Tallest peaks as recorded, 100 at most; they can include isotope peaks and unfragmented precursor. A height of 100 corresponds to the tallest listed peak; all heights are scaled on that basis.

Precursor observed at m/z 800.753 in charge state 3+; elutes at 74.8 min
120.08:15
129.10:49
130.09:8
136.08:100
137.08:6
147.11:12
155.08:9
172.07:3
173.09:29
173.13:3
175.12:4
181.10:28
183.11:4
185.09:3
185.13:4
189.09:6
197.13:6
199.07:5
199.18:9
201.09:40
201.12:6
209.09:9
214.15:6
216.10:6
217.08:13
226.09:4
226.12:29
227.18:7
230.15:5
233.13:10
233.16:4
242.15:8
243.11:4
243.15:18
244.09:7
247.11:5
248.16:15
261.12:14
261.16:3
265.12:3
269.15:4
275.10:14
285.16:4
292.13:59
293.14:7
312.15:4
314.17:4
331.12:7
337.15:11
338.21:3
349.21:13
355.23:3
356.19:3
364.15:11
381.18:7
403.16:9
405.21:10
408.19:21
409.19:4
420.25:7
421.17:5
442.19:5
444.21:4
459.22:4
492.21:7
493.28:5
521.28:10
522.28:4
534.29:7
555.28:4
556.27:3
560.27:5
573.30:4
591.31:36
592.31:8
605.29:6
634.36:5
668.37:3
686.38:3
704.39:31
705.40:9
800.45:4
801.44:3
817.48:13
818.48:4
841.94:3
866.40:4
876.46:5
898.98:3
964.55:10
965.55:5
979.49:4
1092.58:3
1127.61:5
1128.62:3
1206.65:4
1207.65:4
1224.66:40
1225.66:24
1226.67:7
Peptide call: AEYQLLSENKPYFILGNATTK
How sure: 0.99
Other candidates: none
Mods: none | Elemental formula: C110H170N26O34 | Matched intensity: 80% | Backbone bonds with an ion: 16 of 20 | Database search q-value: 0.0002 | Protein match: Uncharacterized protein (TDE_1642, Q73M67) | Location: 146-166 | Protein's organism: Treponema denticola | Measured neutral mass: 2399.237 Da
Peak labels: [(120.08, "Imm-F"), (129.10, "y1-H2O"), (130.09, "y1-NH3"), (136.08, "Imm-Y"), (137.08, "Imm-Y 13C"), (147.11, "y1"), (172.07, "int GN"), (173.09, "a2"), (173.13, "int LS-CO"), (183.11, "int LS-H2O"), (189.09, "int SE-CO"), (199.07, "int SE-H2O"), (199.18, "int LL-CO"), (201.09, "b2"), (201.12, "int LS"), (214.15, "int QL-CO"), (216.10, "int EN-CO"), (217.08, "int SE"), (227.18, "int LL"), (230.15, "y2-H2O"), (233.13, "int PY-CO"), (233.16, "int FI-CO"), (242.15, "int QL"), (243.11, "int GNA"), (243.15, "int NK"), (244.09, "int EN"), (248.16, "y2"), (261.12, "int PY"), (261.16, "int FI"), (285.16, "int LGN"), (292.13, "int YQ"), (331.12, "int SEN"), (349.21, "y3"), (355.23, "int QLL"), (356.19, "int LGNA"), (364.15, "b3"), (403.16, "int EYQ-H2O"), (405.21, "int YQL"), (408.19, "int PYF"), (409.19, "int PYF 13C"), (420.25, "y4"), (421.17, "int EYQ"), (444.21, "int LSEN"), (459.22, "int SENK"), (492.21, "b4"), (521.28, "int PYFI"), (522.28, "int PYFI 13C"), (534.29, "y5"), (573.30, "y6-H2O"), (591.31, "y6"), (592.31, "y6 13C"), (605.29, "b5"), (634.36, "int PYFIL"), (668.37, "y12-NH3++"), (686.38, "y7-H2O"), (704.39, "y7"), (705.40, "y7 13C"), (817.48, "y8"), (818.48, "y8 13C"), (841.94, "y15++"), (964.55, "y9"), (965.55, "y9 13C"), (1127.61, "y10"), (1128.62, "y10 13C"), (1206.65, "y11-H2O"), (1207.65, "y11-H2O 13C"), (1224.66, "y11"), (1225.66, "y11 13C"), (1226.67, "y11 13C2")]

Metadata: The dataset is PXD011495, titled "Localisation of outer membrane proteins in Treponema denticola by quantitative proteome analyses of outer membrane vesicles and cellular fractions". This sample is of Treponema denticola ATCC 35405 origin. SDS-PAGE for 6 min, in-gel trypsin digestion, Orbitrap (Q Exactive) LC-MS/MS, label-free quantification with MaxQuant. Recorded for this sample: strain: ATCC 35405. Digestion enzyme: trypsin. Source instrument: Q Exactive.